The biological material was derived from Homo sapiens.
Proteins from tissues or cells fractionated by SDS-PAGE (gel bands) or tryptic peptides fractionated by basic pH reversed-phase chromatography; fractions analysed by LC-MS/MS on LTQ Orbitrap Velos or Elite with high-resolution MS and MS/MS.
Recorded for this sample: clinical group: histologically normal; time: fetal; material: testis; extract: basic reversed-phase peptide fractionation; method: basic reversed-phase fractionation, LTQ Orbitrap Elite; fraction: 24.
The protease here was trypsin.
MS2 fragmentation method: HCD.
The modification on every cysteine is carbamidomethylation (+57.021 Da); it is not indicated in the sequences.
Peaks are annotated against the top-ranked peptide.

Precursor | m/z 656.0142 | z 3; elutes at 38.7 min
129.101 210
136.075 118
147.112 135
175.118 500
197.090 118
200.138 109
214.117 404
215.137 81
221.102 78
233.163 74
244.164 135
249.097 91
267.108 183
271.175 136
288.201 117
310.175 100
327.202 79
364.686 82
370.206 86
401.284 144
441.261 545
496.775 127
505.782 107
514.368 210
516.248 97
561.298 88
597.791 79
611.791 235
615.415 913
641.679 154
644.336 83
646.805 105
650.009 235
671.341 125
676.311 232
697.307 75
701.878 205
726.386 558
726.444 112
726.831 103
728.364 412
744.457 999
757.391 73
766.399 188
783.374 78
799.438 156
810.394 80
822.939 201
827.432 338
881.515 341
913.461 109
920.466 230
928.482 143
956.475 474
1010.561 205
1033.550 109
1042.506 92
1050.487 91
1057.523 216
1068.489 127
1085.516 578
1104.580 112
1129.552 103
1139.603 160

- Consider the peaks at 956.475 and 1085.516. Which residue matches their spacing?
  The gap is 129.041, which matches glutamate (E), residue mass 129.043.

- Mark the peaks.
  175.118 (y1 +R) | 288.201 (y2 +L) | 401.284 (y3 +L) | 514.368 (y4 +L) | 615.415 (y5 +T) | 744.457 (y6 +E) | 881.515 (y7 +H) | 441.261 (y7++) | 1010.561 (y8 +E) | 505.782 (y8++) | 1139.603 (y9 +E) | 671.341 (b5) | 728.364 (b6 +G) | 364.686 (b6++) | 827.432 (b7 +V) | 956.475 (b8 +E) | 1085.516 (b9 +E) | 611.791 (b10++ +H) | 676.311 (b11++ +E) | 726.831 (b12++ +T) | 783.374 (b13++ +L) | 271.175 (y2-NH3) | 726.444 (y6-H2O) | 496.775 (y8-H2O++) | 561.298 (y9-H2O++) | 1068.489 (b9-NH3) | 799.438 (a7) | 928.482 (a8) | 1057.523 (a9) | 650.009 (precursor-H2O+++) | 215.137 (int. TL) | 249.097 (int. EH-H2O) | 267.108 (int. EH)

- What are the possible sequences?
  (carb)-TLREQGVEEHETLLLR
Match probability: 0.99
Not ruled out: nothing close

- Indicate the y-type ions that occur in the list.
  y1, y2, y3, y4, y5, y6, y7, y8 and y9.

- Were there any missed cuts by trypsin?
  1, located after R3.

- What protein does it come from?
  Talin-1 (TLN1, Q9Y490), residues 179 to 194.